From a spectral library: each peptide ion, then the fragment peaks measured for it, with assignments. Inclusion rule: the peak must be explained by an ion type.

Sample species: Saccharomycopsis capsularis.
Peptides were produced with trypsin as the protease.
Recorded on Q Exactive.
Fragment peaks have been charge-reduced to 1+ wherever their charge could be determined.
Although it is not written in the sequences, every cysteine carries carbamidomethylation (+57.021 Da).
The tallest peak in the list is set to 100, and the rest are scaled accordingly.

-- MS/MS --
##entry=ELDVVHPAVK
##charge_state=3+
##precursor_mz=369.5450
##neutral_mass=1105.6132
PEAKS
- 102.0549;10 a1+
- 110.0711;79 immonium H
- 129.1017;38 y1-H2O+
- 130.0858;32 y1-NH3+
- 147.1120;39 y1+
- 215.1378;22 a2+
- 225.1237;22 b2-H2O+
- 246.1802;19 y2+
- 268.1648;25 internal PAV
- 317.2179;13 y3+
- 414.2688;100 y4+
- 451.2269;11 internal DVVH
- 551.3290;44 y5+
- 650.3940;43 y6+
- 864.4879;8 y8+
Confidence: 99%

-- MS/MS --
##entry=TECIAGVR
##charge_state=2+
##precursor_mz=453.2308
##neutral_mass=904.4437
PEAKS
- 101.0708;5 internal AG-CO
- 102.0551;7 immonium E
- 129.0653;8 internal AG
- 133.0429;33 immonium C(cam)
- 175.1185;31 y1+
- 203.1021;67 a2+
- 231.0960;25 b2+
- 246.1262;26 internal CI-CO
- 274.1213;8 internal CI
- 314.1824;5 y3-NH3+
- 331.2088;17 y3+
- 373.1189;5 b3-H2O+
- 385.2178;9 y4-NH3+
- 402.2444;85 y4+
- 515.3261;35 y5+
- 675.3580;100 y6+
- 804.3977;7 y7+
Confidence: 99%

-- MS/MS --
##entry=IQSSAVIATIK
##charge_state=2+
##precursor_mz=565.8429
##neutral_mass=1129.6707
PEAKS
- 101.0709;13 immonium Q
- 129.1018;70 y1-H2O+
- 130.0860;34 y1-NH3+
- 147.1121;57 y1+
- 225.1223;39 b2-NH3+
- 242.1491;69 b2+
- 258.1447;21 internal SAV
- 345.1750;24 internal SSAV
- 361.2428;20 y3+
- 432.2796;17 y4+
- 545.3653;35 y5+
- 644.4297;13 y6+
- 802.4980;30 y8+
- 889.5299;100 y9+
Confidence: 99%

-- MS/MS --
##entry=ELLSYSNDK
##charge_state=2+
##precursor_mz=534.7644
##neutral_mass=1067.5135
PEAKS
- 102.0552;9 a1+
- 129.1023;24 y1-H2O+
- 130.0861;7 y1-NH3+
- 136.0757;36 immonium Y
- 147.1127;14 y1+
- 173.1285;12 internal LS-CO
- 183.1124;9 internal LS-H2O
- 201.1232;11 internal LS
- 202.0827;4 internal SN
- 215.1389;100 a2+
- 223.1076;23 y4-H2O++
- 225.1224;10 b2-H2O+
- 243.1340;30 b2+
- 244.1306;7 y2-H2O+
- 251.1026;11 internal SY
- 262.1398;18 y2+
- 317.1083;8 internal SND
- 338.2051;4 b3-H2O+
- 359.1572;7 y3-NH3+
- 376.1828;16 y3+
- 446.1894;6 y4-NH3+
- 463.2139;44 y4+
- 626.2759;34 y5+
- 695.2987;4 y6-H2O+
- 713.3080;79 y6+
- 826.3890;35 y7+
Confidence: 99%

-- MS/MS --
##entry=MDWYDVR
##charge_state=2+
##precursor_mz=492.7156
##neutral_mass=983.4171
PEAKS
- 104.0527;38 immonium M
- 158.0925;9 y1-NH3+
- 159.0909;52 immonium W
- 175.1180;17 y1+
- 219.0794;7 a2+
- 247.0746;10 b2+
- 257.1592;6 y2-NH3+
- 274.1860;100 y2+
- 302.1135;5 internal DW
- 389.2126;11 y3+
- 552.2725;9 y4+
- 738.3514;32 y5+
- 853.3784;21 y6+
Confidence: 99%